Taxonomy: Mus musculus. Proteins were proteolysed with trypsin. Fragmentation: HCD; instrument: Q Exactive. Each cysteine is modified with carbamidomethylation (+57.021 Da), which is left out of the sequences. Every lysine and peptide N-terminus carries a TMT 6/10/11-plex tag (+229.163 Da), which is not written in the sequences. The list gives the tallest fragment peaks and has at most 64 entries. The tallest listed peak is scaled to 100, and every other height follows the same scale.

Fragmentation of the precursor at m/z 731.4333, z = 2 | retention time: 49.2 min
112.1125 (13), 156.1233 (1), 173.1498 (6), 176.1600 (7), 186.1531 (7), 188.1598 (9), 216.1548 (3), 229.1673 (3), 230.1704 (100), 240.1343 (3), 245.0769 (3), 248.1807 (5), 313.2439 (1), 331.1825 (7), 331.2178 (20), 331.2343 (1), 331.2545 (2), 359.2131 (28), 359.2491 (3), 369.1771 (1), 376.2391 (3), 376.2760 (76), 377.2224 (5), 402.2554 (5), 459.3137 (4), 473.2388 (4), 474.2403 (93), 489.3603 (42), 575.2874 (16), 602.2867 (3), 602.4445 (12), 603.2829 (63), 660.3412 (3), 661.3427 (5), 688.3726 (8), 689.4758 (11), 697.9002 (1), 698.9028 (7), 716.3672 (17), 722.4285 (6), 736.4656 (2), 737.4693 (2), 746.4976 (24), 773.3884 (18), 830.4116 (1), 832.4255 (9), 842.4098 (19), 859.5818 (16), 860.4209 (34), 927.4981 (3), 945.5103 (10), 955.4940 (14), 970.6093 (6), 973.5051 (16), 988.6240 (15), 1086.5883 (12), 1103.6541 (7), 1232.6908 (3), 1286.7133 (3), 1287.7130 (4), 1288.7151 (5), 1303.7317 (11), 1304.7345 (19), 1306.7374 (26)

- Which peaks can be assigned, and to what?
  376.28: y1
489.36: y2
602.44: y3
689.48: y4
746.50: y5
859.58: y6
988.62: y7
1103.65: y8
359.21: b1
474.24: b2
603.28: b3
716.37: b4
773.39: b5
860.42: b6
973.51: b7
1086.59: b8
359.25: y1-NH3
970.61: y7-H2O
842.41: b6-H2O
955.49: b7-H2O
331.22: a1
575.29: a3
688.37: a4
832.43: a6
945.51: a7
722.43: precursor-H2O 2+
245.08: int(DE)
230.17: tag ion

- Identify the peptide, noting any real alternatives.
  1. EDELGSILK, probability 0.99